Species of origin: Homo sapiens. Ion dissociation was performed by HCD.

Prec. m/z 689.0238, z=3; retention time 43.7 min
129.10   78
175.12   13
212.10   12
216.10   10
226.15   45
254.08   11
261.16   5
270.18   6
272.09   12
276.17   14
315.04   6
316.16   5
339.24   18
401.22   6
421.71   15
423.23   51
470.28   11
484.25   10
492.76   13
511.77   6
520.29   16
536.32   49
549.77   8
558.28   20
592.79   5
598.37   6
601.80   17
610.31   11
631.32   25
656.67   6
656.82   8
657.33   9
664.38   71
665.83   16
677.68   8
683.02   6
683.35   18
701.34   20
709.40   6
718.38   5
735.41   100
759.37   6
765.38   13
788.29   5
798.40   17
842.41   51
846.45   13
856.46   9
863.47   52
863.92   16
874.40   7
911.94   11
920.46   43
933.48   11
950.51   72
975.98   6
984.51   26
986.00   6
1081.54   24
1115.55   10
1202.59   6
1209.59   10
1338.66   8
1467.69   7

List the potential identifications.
{"PKLMKEEQMSQAQLFTR": "99%"}

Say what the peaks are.
175.12 y1+; 216.10 int. SQ; 226.15 b2+; 276.17 y2+; 339.24 b3+; 423.23 y3+; 470.28 b4+; 492.76 b8++; 536.32 y4+; 549.77 b9-NH3++; 558.28 b9++; 592.79 b10-H2O++; 598.37 b5+; 601.80 b10++; 656.67 y16+++; 656.82 b11-H2O++; 657.33 b11-H2O++ 13C; 664.38 y5+; 665.83 b11++; 683.02 parent-H2O+++; 683.35 parent-NH3+++; 701.34 b12++; 709.40 b6-H2O+; 718.38 y6-NH3+; 735.41 y6+; 765.38 b13++; 798.40 y13++; 846.45 y7-NH3+; 856.46 b7+; 863.47 y7+; 863.92 y14++; 911.94 y15-NH3++; 920.46 y15++; 933.48 y8-NH3+; 950.51 y8+; 975.98 y16-NH3++; 984.51 b8+; 1081.54 y9+; 1115.55 b9+; 1202.59 b10+; 1467.69 y12+